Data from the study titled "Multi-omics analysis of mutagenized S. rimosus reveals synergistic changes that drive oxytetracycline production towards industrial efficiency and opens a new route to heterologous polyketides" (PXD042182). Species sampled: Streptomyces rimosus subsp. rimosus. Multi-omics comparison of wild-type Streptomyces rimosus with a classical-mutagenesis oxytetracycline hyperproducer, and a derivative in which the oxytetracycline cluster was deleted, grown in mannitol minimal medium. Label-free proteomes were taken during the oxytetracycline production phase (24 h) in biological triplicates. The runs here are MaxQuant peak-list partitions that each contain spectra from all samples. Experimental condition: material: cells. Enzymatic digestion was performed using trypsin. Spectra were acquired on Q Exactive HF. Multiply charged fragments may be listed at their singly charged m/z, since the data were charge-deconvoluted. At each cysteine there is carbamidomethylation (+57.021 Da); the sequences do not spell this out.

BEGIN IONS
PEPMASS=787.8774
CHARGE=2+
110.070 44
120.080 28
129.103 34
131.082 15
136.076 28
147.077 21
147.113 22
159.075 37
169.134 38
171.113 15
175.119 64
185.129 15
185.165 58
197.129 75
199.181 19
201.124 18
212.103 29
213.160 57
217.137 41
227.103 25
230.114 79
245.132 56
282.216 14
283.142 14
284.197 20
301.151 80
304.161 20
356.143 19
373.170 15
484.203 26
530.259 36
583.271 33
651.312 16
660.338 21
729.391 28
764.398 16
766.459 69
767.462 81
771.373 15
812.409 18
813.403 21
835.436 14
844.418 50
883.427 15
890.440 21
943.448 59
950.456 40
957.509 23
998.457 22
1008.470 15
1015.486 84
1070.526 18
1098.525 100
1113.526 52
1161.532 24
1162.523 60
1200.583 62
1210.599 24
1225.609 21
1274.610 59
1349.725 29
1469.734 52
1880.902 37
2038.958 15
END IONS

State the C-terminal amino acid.
R, that is, arginine.

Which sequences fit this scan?
SAAAIM[Oxidation]AMNNVFYR 0.95

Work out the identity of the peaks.
* 175.119 = y1
* 812.409 = y6
* 943.448 = y7
* 1161.532 = y9
* 1274.610 = y10
* 159.075 = b2
* 230.114 = b3
* 301.151 = b4
* 1210.599 = y10-CH4SO
* 212.103 = b3-H2O
* 283.142 = b4-H2O
* 131.082 = a2
* 120.080 = imm(F)
* 136.076 = imm(Y)

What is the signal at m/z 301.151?
The signal at m/z 301.151 corresponds to b4, namely the first 4 residues (SAAA), charge 1+.